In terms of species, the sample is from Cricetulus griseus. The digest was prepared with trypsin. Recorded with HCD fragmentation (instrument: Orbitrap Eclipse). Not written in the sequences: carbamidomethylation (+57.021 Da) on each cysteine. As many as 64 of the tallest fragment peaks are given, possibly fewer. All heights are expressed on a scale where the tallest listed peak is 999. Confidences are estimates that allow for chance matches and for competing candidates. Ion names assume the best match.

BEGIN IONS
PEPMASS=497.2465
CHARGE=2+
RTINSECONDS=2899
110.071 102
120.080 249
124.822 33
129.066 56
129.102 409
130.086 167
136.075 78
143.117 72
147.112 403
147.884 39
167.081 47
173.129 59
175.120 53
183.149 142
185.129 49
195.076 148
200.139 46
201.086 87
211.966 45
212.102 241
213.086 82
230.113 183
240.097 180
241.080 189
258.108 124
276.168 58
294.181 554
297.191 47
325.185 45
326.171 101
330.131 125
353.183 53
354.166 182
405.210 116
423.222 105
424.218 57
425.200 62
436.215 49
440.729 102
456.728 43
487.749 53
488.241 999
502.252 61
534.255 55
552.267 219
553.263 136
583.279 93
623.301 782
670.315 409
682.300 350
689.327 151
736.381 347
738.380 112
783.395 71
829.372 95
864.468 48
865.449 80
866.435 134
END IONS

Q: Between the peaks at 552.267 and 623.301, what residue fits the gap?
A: With a residue mass of 71.037, alanine (A) matches the gap of 71.034.

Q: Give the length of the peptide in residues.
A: 8 amino acid residues.

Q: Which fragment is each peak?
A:
Imm-F	120.080
y1-H2O	129.102
y1-NH3	130.086
y1	147.112
internal IA	185.129
internal AE	201.086
a2	230.113
b2-H2O	240.097
b2-NH3	241.080
b2	258.108
y2-H2O	276.168
y2	294.181
internal AEE	330.131
b3-H2O	353.183
b3-NH3	354.166
y3-H2O	405.210
y3	423.222
b4-H2O	424.218
b4-NH3	425.200
parent-H2O^2	488.241
y4-H2O	534.255
y4	552.267
b5-H2O	553.263
y5	623.301
b6-H2O	682.300
y6	736.381
b7-H2O	829.372

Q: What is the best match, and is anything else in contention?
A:
1) QEIAEEFK (confidence 99%)
Probably co-isolated: GGPISFSSSR, 2+, precursor 497.75. Ions: y1 175.120, b3 212.102, b4 325.185, y4 436.215, y5 583.279, y6 670.315, y7 783.395